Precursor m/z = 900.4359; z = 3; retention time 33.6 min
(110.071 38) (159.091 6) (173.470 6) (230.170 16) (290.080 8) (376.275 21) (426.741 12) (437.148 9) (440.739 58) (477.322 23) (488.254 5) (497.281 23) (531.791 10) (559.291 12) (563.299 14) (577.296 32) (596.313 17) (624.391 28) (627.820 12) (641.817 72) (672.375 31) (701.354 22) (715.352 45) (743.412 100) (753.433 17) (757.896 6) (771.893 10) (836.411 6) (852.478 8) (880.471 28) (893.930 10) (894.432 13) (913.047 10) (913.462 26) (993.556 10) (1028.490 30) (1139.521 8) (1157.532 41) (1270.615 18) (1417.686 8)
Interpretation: [TMT6plex]-EEALAHLC[Carbamidomethyl]EFIEDC[Carbamidomethyl]EFTK[TMT6plex] (firm, 99%)
Mods: a TMT 6/10/11-plex tag on the N-terminus, carbamidomethylation on C8, carbamidomethylation on C14 and a TMT 6/10/11-plex tag on K18; Chemical formula: C113[13C]8H185N25[15N]2O38S2; Precursor error: -6.1 ppm; Intensity explained: 87%; Bonds covered: 16 of 17; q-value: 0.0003; Protein: Coatomer subunit gamma (CTHT_0012100, G0S125); Residues: 450-467; Species: Chaetomium thermophilum; Neutral mass: 2698.286 Da
Fragment assignments: 743.41 is b(5), 641.82 is b(9) 2+, 440.74 is b(6) 2+, 715.35 is b(10) 2+, 1157.53 is y(7), 110.07 is immonium H, 577.30 is b(8) 2+, 672.38 is b(4), 1028.49 is y(6), 880.47 is b(6), 624.39 is y(3), 913.46 is y(5), 477.32 is y(2), 497.28 is b(7) 2+, 376.28 is y(1), 1270.62 is y(8), 753.43 is y(4), 230.17 is whole tag, 894.43 is prec-H2O 3+, 559.29 is b(3), 993.56 is b(7), 893.93 is b(13) 2+, 771.89 is b(11) 2+, 437.15 is int. C[Carbamidomethyl]EF, 1417.69 is y(9), 290.08 is int. C[Carbamidomethyl]E, 852.48 is a(6), 1139.52 is y(7)-H2O, 836.41 is b(12) 2+, 488.25 is b(2)

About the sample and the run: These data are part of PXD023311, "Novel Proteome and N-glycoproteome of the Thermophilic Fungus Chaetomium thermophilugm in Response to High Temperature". The material is from Thermochaetoides thermophila. Experimental condition: strain: CGMCC 3.17990; material: mycelium; medium: CCM medium; time: 3 days growth; temperature: 30, 50 and 55 °C mixed in one TMT set; fraction: 11. Digested with trypsin. Spectra from Q Exactive Plus, fragmentation method HCD.